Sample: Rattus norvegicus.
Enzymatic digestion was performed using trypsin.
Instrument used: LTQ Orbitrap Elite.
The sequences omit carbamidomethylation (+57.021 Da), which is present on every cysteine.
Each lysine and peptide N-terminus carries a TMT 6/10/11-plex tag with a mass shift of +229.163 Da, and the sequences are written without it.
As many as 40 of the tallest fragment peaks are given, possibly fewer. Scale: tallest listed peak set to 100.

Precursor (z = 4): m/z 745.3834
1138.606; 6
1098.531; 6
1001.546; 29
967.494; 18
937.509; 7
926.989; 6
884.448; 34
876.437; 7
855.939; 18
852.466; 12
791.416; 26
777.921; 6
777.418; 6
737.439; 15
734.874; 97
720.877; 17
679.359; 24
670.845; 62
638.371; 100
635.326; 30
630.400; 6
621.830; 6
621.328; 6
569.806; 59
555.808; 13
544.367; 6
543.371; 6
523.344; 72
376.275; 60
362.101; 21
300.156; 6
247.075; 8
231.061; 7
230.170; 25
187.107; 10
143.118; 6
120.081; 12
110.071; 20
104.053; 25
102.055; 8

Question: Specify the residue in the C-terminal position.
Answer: Lysine, written K.

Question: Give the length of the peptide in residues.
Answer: The peptide has 23 residues.

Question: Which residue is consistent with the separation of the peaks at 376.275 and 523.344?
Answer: The spacing comes out at 147.069. That corresponds to phenylalanine (F), residue mass 147.068.

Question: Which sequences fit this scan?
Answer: TVLSANADHMAQIEGLMDDVDFK
Chance of being right: 99%

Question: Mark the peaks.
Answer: immonium E at 102.055 | immonium M at 104.053 | immonium H at 110.071 | immonium F at 120.081 | intact tag at 230.170 | int. DD at 231.061 | int. MD at 247.075 | int. IEG at 300.156 | int. MDD at 362.101 | y1 at 376.275 | y2 at 523.344 | b3 at 543.371 | b9^2+ at 569.806 | b4 at 630.400 | b10^2+ at 635.326 | y3 at 638.371 | b11^2+ at 670.845 | b12^2+ at 734.874 | y4 at 737.439 | b13^2+ at 791.416 | y5 at 852.466 | b14^2+ at 855.939 | b15^2+ at 884.448 | y6 at 967.494 | b8 at 1001.546 | y7 at 1098.531 | b9 at 1138.606

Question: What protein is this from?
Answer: Hypoxia up-regulated protein 1 (Hyou1, Q63617), residues 318 to 340.

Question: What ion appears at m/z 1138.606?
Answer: The peak at m/z 1138.606 belongs to b9, i.e. the first 9 residues (TVLSANADH), charge 1+.